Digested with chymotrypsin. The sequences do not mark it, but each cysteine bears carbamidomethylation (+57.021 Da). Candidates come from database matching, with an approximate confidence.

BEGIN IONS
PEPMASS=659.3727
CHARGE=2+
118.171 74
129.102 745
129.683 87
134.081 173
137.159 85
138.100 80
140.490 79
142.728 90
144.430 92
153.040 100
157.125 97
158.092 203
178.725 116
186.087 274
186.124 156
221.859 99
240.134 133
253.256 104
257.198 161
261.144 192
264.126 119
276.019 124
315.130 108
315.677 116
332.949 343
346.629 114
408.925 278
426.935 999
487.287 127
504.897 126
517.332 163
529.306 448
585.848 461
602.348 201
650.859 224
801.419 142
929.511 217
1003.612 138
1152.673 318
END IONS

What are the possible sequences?
NAEKKTEKKIE
Reliability: 99%

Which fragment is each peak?
261.144 = y2+ +IE; 517.332 = y4+ +KK; 1003.612 = y8+; 602.348 = y10++ +AE; 186.087 = b2+ +NA; 315.130 = b3+ +E; 801.419 = b7+; 929.511 = b8+ +K; 529.306 = b9++ +K; 585.848 = b10++ +I; 1152.673 = b10-H2O+; 158.092 = a2+; 650.859 = precursor-NH3++; 487.287 = internal EKKT

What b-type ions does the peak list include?
b2, b3, b7, b8, b9 and b10.

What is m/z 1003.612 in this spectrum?
Peak at m/z 1003.612, assigned y8+: the last 8 residues (KKTEKKIE), charge 1+.